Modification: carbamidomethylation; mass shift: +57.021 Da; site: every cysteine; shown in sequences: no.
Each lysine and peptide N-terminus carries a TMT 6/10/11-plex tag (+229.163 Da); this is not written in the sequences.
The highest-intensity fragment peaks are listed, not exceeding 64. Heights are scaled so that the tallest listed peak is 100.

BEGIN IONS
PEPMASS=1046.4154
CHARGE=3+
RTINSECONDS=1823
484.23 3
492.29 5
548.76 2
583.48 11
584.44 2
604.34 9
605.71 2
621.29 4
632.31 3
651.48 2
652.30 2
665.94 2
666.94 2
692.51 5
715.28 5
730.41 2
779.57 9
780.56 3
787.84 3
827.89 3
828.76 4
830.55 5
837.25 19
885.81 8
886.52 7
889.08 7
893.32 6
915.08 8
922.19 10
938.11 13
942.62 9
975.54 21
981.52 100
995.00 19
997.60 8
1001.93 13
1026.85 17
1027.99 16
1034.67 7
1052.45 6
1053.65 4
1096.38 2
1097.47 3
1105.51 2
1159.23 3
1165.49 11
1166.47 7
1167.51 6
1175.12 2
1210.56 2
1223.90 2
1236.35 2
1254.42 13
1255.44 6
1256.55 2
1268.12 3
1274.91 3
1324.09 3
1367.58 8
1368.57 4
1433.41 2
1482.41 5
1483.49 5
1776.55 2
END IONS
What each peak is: 492.29: y4, 621.29: y5, 981.52: y8, 1052.45: y9, 1254.42: y11, 1367.58: y12, 938.11: y16^2, 604.34: b3, 830.55: b5, 484.23: b6^2, 548.76: b7^2, 885.81: b12^2, 942.62: b13^2, 1159.23: b17^2, 889.08: y16-98^2, 1105.51: y19-98^2, 1165.49: b8-98, 583.48: b8-98^2, 715.28: b10-98^2, 779.57: b11-98^2, 837.25: b12-98^2, 893.32: b13-98^2, 1053.65: y9 isotope, 1166.47: b8-98 isotope, 1255.44: y11 isotope
Call: CTLPEHES[Phospho]PS[Phospho]QDISDACEAESTER [99%]
Mods: phosphorylation on S8 and phosphorylation on S10; Formula: C116[13C]4H192N33[15N]O56P2S2; Precursor error: +0.0 ppm; Intensity explained: 57%; Backbone bonds with an ion: 12 of 23; Measured neutral mass: 3136.224 Da; Order not fixed by the main ion series: C1-L3, P4-E5, P9-D12, S14-D15, E18-A19, S21-R24

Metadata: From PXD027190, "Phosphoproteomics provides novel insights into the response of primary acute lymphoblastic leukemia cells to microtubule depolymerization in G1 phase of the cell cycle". In terms of species, the sample is from Homo sapiens. Conditions of this sample: strain: ALL-5 primary acute lymphoblastic leukemia cells; material: cells (G1 phase, elutriated); health: acute lymphoblastic leukemia; medium: Iscove's Modified Dulbecco's Medium with supplements; extract: phosphopeptide enriched (TiO2 and Fe-NTA). Proteolytic enzyme: trypsin. The instrument in this experiment was Orbitrap Fusion Lumos. Fragment m/z values are accurate only to about 0.5.